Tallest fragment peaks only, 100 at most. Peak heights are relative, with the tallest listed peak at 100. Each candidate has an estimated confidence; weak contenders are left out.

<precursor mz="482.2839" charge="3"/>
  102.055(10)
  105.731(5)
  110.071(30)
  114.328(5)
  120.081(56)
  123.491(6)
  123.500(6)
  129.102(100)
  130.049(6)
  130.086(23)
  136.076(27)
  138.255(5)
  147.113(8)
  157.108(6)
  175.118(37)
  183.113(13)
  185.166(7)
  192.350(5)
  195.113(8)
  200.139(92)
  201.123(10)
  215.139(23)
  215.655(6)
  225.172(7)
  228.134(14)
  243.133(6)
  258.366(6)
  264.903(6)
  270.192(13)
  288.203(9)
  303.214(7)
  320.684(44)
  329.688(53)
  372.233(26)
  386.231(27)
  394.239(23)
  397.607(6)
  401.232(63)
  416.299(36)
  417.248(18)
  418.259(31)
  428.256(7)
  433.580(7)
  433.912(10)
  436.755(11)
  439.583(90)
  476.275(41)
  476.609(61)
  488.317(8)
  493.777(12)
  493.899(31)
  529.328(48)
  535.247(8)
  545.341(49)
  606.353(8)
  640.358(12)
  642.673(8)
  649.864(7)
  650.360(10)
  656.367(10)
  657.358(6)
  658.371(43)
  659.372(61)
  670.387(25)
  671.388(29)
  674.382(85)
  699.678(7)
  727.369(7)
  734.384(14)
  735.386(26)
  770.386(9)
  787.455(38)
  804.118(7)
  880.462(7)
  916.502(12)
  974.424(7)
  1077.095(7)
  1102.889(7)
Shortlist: {"RLMKELEEIRK": "99%"}
Mass error: +4.6 ppm
Share of listed intensity explained: 54%
Cleavages seen: 9 of 10
Measured neutral mass: 1443.830 Da
Identified fragments: 147.113 y1 +K; 303.214 y2 +R; 416.299 y3 +I; 545.341 y4 +E; 674.382 y5 +E; 394.239 y6(2+) +L; 916.502 y7 +E; 270.192 b2 +RL; 401.232 b3 +M; 201.123 b3(2+); 529.328 b4 +K; 658.371 b5 +E; 329.688 b5(2+); 386.231 b6(2+) +L; 649.864 b10(2+); 129.102 y1-18; 130.086 y1-17; 200.139 y3-17(2+); 656.367 y5-18; 657.358 y5-17; 640.358 b5-18; 320.684 b5-18(2+); 476.275 parent-18(3+); 476.609 parent-17(3+); 215.139 internal EL-28; 243.133 internal EL; 102.055 imm. E; 650.360 b10(2+)+i

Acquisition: The sample originates from Homo sapiens. Digestion enzyme: trypsin. Fragmentation = HCD.